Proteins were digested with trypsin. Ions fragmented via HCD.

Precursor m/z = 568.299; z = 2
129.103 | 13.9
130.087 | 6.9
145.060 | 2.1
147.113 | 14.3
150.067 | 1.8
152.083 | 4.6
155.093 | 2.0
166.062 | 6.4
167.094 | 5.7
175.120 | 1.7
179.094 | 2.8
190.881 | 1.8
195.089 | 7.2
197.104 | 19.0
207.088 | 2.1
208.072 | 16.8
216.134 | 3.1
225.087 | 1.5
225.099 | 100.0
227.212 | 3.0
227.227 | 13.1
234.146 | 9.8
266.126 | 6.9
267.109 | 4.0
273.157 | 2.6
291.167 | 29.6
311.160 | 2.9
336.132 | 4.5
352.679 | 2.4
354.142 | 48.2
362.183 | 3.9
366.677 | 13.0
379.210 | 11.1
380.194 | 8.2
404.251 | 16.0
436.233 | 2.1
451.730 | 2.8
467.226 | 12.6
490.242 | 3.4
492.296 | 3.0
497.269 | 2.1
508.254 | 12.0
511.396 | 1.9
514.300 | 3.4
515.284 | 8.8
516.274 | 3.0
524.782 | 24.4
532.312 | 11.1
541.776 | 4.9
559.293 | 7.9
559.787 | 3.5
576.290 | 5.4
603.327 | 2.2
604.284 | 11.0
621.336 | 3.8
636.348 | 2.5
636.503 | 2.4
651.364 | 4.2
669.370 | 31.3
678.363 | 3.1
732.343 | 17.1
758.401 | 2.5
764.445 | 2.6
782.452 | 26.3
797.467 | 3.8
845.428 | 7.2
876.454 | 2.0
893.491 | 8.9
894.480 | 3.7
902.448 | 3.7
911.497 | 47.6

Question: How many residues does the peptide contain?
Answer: 10 residues.

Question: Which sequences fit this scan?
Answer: SHEIHQIGSK (99%)

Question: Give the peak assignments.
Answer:
m/z 129.103: y1-H2O+
m/z 130.087: y1-NH3+
m/z 145.060: int. GS
m/z 147.113: y1+
m/z 197.104: a2+
m/z 207.088: b2-H2O+
m/z 216.134: y2-H2O+
m/z 225.099: b2+
m/z 234.146: y2+
m/z 266.126: int. HQ
m/z 267.109: int. HE
m/z 273.157: y3-H2O+
m/z 291.167: y3+
m/z 336.132: b3-H2O+
m/z 354.142: b3+
m/z 362.183: int. HEI-H2O
m/z 366.677: b6++
m/z 379.210: int. IHQ
m/z 380.194: int. HEI
m/z 404.251: y4+
m/z 436.233: int. HQIG
m/z 451.730: b8++
m/z 467.226: b4+
m/z 492.296: int. IHQI
m/z 508.254: int. EIHQ
m/z 514.300: y5-H2O+
m/z 515.284: y5-NH3+
m/z 516.274: y9-NH3++
m/z 524.782: y9++
m/z 532.312: y5+
m/z 559.293: parent-H2O++
m/z 559.787: parent-NH3++
m/z 576.290: a5+
m/z 604.284: b5+
m/z 651.364: y6-H2O+
m/z 669.370: y6+
m/z 732.343: b6+
m/z 764.445: y7-H2O+
m/z 782.452: y7+
m/z 845.428: b7+
m/z 893.491: y8-H2O+
m/z 902.448: b8+
m/z 911.497: y8+

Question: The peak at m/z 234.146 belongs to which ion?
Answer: At m/z 234.146 the ion is y2+, which denotes the last 2 residues (SK), charge 1+.

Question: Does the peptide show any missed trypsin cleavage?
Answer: None present.

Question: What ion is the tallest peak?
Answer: What appears at m/z 225.099 is b2+, namely the first 2 residues (SH), charge 1+.